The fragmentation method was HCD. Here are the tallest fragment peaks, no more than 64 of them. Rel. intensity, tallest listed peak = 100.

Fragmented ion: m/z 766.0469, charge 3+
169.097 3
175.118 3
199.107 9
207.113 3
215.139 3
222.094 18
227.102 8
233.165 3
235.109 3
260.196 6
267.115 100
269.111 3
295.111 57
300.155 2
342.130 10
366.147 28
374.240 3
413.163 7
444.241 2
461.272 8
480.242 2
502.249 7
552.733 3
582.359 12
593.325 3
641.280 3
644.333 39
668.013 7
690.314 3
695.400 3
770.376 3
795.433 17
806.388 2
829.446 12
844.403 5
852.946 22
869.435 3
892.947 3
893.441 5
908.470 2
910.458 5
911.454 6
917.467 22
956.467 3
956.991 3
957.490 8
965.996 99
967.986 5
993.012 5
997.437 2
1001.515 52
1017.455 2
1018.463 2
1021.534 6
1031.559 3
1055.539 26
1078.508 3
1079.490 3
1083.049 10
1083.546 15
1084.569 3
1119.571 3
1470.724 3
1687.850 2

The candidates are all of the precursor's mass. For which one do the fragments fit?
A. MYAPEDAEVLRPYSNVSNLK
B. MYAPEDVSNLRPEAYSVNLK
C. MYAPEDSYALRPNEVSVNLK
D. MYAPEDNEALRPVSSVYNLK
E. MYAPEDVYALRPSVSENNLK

MYAPEDAEVLRPYSNVSNLK (A). Matched b and y ion counts: 13 for A, 10 for B, 10 for C, 10 for D and 10 for E.

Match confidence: 0.99
Peak labels: [(169.10, "internal AP"), (199.11, "internal PE-CO"), (207.11, "internal YA-CO"), (227.10, "internal PE"), (235.11, "internal YA"), (260.20, "y2"), (267.12, "a2"), (295.11, "b2"), (300.16, "internal AEV"), (342.13, "internal PED"), (366.15, "b3"), (374.24, "y3"), (413.16, "internal APED"), (444.24, "y4-NH3"), (461.27, "y4"), (641.28, "internal PEDAEV"), (644.33, "y17+++"), (668.01, "y18+++"), (695.40, "y12++"), (795.43, "y14++"), (852.95, "y15++"), (908.47, "y16-H2O++"), (917.47, "y16++"), (956.99, "y17-H2O++"), (957.49, "y17-NH3++"), (966.00, "y17++"), (993.01, "y18-NH3++"), (1001.52, "y18++"), (1021.53, "y9"), (1083.05, "y19++"), (1083.55, "y19++ 13C"), (1687.85, "y15-NH3")]